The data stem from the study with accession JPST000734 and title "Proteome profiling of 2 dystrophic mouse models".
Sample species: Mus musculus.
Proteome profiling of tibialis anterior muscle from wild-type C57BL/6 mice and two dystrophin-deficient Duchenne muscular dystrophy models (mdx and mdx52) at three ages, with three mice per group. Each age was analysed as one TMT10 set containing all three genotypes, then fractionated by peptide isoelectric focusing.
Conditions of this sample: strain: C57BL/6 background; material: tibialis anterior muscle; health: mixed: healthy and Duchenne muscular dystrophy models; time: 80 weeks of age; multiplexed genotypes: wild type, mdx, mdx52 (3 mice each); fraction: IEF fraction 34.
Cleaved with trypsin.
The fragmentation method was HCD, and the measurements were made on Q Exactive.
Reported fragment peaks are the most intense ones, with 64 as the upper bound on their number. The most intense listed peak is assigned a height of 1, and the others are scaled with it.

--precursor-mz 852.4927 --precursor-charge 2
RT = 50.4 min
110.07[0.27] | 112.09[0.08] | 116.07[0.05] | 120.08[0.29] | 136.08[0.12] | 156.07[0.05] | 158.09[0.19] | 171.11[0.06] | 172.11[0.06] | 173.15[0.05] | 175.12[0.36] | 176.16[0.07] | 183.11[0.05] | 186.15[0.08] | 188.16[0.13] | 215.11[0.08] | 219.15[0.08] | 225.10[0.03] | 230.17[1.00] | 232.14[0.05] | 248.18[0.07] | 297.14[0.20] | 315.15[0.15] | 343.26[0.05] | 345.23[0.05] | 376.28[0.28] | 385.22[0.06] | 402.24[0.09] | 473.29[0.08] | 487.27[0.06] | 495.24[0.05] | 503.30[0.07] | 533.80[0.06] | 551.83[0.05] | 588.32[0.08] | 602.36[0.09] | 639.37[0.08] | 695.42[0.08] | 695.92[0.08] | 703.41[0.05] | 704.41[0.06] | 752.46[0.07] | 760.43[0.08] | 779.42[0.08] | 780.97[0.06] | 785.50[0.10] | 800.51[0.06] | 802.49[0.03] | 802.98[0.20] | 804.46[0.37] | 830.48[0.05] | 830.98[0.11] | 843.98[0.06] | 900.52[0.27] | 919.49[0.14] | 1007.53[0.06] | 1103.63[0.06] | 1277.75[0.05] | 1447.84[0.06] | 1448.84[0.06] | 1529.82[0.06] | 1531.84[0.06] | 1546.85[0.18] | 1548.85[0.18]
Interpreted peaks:
| m/z | ion |
|---|---|
| 175.12 | y_1 |
| 232.14 | y_2 |
| 345.23 | y_3 |
| 402.24 | y_4 |
| 503.30 | y_5 |
| 602.36 | y_6 |
| 703.41 | y_7 |
| 804.46 | y_8 |
| 919.49 | y_9 |
| 785.50 | b_4 |
| 900.52 | b_5 |
| 158.09 | y_1-NH3 |
| 215.11 | y_2-NH3 |
| 385.22 | y_4-NH3 |
| 843.98 | p-NH3++ |
| 112.09 | imm R-NH3 |
| 230.17 | whole tag |
Suggested sequence: [TMT6plex]-TLLK[Succinyl]DTTVTGLGR 85%; or something unlisted 15%
Calculated monoisotopic mass: 1702.9668 Da | Bond coverage: 9 of 12 | Order taken from the database: T1-K4